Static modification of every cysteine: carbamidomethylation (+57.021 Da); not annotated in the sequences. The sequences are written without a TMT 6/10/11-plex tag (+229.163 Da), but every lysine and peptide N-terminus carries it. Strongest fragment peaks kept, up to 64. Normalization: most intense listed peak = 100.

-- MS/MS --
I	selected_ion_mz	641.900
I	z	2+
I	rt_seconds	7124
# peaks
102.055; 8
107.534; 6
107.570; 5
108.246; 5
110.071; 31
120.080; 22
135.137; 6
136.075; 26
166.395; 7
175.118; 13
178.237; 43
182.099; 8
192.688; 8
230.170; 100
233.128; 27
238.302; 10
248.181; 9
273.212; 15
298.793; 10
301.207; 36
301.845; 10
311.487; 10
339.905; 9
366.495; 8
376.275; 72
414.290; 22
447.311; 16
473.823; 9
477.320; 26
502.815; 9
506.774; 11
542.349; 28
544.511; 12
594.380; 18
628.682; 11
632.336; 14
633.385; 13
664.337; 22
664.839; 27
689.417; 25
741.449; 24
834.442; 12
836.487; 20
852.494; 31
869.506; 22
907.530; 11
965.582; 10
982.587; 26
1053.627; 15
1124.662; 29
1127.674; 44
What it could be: {"ALQFFAK": "99%"}
Mods: only the fixed ones | Elemental formula: C57[13C]8H101N11[15N]2O13 | Intensity explained: 46% | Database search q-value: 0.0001 | Source protein: Solute carrier family 12 member 1 (SLC12A1, A0ABI7XXG8) | Residues: 563-569 | Measured neutral mass: 1281.785 Da | Order not shown by the fragments: none
Marked peaks:
y1 376.275
y2 447.311
y3 594.380
y4 741.449
y5 869.506
y6 982.587
b1 301.207
b2 414.290
b3 542.349
b4 689.417
b5 836.487
b6 907.530
a1 273.212
precursor-NH3++ 633.385
immonium F 120.080
whole tag 230.170

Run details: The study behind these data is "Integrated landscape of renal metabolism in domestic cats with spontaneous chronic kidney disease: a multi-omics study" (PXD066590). Sampled organism(s): Felis catus. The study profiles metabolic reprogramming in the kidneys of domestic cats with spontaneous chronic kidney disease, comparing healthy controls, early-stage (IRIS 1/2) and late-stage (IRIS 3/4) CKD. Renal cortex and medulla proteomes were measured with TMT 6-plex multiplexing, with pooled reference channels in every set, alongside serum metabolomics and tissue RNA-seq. Experimental condition: material: kidney medulla. Digestion enzyme: trypsin. Measured on Orbitrap Fusion Lumos.